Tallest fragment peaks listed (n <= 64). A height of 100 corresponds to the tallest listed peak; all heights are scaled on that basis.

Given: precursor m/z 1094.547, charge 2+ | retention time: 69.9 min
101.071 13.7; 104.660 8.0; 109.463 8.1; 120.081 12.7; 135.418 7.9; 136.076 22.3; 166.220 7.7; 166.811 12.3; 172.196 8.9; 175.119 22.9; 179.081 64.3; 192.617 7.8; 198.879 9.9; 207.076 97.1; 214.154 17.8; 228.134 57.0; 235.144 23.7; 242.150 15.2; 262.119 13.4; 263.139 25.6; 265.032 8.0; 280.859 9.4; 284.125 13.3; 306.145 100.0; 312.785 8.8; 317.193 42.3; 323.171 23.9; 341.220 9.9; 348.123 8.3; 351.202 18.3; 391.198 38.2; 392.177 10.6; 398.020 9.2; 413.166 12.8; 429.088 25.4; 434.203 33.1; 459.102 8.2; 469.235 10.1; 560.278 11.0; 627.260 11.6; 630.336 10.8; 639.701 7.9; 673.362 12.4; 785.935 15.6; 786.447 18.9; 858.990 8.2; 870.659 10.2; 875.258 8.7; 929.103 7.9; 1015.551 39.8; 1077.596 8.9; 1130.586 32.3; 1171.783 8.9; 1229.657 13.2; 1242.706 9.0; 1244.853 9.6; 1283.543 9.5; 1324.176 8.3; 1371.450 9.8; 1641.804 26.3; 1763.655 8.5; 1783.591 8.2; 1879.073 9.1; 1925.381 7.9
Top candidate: [Carbamyl]-YVQLPADEVDTQLLQDAAR
Reliability: confident, 99%
Molecular formula: C94H150N26O34
Calculated monoisotopic mass: 2187.0808 Da
Explained intensity: 58%
From protein: U6 snRNA-associated Sm-like protein LSm2 (LSM2, Q9Y333)
Location: 69-87
Species: Homo sapiens
Peak identities:
* 101.07 = imm. Q
* 136.08 = imm. Y
* 175.12 = y1+
* 179.08 = a1+
* 207.08 = b1+
* 214.15 = int(QL-CO)
* 228.13 = int(VQ)
* 242.15 = int(QL)
* 284.13 = int(PAD)
* 306.15 = b2+
* 317.19 = y3+
* 341.22 = int(VQL)
* 413.17 = int(PADE)
* 434.20 = b3+
* 560.28 = y5+
* 627.26 = int(PADEVD)
* 673.36 = y6+
* 786.45 = y7+
* 1015.55 = y9+
* 1130.59 = y10+
* 1229.66 = y11+
* 1641.80 = y15+

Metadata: Sample: Homo sapiens. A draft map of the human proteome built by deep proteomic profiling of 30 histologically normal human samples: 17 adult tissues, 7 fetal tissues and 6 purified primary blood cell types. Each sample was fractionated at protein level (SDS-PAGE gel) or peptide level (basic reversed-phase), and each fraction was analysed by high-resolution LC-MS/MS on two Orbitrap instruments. Experimental condition: clinical group: histologically normal; time: adult; material: CD4+ T cells; extract: basic reversed-phase peptide fractionation; method: basic reversed-phase fractionation, LTQ Orbitrap Velos; fraction: 04. Cleaved with trypsin. Ions fragmented via HCD.